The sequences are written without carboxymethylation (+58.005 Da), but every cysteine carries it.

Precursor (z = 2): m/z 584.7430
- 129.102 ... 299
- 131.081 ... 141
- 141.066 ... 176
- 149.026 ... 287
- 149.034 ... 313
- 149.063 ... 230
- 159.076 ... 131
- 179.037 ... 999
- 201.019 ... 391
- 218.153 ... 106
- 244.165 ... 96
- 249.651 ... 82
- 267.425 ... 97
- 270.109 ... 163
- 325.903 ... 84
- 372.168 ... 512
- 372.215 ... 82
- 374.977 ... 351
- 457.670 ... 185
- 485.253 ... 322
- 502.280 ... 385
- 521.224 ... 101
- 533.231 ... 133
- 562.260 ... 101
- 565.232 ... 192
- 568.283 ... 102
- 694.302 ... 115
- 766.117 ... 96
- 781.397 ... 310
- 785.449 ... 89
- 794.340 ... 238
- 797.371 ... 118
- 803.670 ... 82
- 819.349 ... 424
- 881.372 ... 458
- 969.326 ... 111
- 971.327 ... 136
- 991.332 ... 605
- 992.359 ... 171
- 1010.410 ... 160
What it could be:
- GTESTQDACAK [0.99]
Modified residues: only the fixed ones
Calculated mass: 1167.4714 Da
Precursor mass error: +0.1 ppm
Intensity explained: 22%
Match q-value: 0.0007
Neutral mass: 1167.471 Da
Annotation: 218.15 = y2, 565.23 = y5, 794.34 = y7, 881.37 = y8, 1010.41 = y9, 159.08 = b2, 129.10 = y1-H2O, 141.07 = b2-H2O, 270.11 = b3-H2O, 131.08 = a2

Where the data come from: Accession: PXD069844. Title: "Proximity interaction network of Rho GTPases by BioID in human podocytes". The biological source of the sample is Homo sapiens. Sample details: material: immortalized podocytes, streptavidin pulldown; treatment: BioID bait Rac1; genotype: nucleotide-free mutant. The peptides result from digestion with trypsin. Recorded on Orbitrap Fusion.